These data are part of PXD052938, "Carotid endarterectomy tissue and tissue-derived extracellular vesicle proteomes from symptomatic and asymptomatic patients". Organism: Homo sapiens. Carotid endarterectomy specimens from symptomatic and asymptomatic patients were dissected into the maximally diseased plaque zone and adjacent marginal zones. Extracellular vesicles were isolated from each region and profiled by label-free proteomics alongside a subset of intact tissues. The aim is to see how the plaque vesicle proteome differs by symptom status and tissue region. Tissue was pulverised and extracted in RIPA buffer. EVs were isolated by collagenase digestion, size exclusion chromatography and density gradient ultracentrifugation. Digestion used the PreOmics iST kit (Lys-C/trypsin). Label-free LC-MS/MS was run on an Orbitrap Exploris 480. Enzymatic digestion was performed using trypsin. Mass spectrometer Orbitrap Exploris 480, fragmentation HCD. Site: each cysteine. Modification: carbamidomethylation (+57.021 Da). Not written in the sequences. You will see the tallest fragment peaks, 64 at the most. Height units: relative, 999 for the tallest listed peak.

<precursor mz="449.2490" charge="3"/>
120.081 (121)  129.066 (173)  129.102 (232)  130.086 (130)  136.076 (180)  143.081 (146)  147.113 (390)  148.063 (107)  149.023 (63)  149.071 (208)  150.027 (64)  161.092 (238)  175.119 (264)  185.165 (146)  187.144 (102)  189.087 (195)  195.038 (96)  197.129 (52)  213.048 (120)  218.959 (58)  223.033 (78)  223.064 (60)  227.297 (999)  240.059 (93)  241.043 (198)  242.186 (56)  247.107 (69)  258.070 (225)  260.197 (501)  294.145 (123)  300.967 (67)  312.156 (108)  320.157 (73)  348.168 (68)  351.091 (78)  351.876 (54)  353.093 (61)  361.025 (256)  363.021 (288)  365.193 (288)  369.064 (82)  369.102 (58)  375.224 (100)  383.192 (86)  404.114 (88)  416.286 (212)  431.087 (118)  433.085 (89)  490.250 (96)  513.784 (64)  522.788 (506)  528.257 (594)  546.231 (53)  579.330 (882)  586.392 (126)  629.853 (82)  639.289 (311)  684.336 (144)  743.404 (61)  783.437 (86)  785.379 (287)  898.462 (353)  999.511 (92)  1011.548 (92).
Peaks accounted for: y1 +K at 147.113 | y2 +L at 260.197 | y3 +D at 375.224 | y4 +D at 490.250 | y9++ at 522.788 | y10++ +I at 579.330 | y11++ +T at 629.853 | b2 +ST at 189.087 | b7 at 743.404 | y1-H2O at 129.102 | y1-NH3 at 130.086 | y2-H2O at 242.186 | y9-H2O++ at 513.784 | a2 at 161.092
Leading candidate: STIGRDLIDDLK, probability 0.99
Molecular formula: C57H100N16O21
Error: +0.2 ppm
Cleavages seen: 8 of 11
Protein's organism: Homo sapiens
Measured neutral mass: 1344.725 Da
Order taken from the database: G4-L7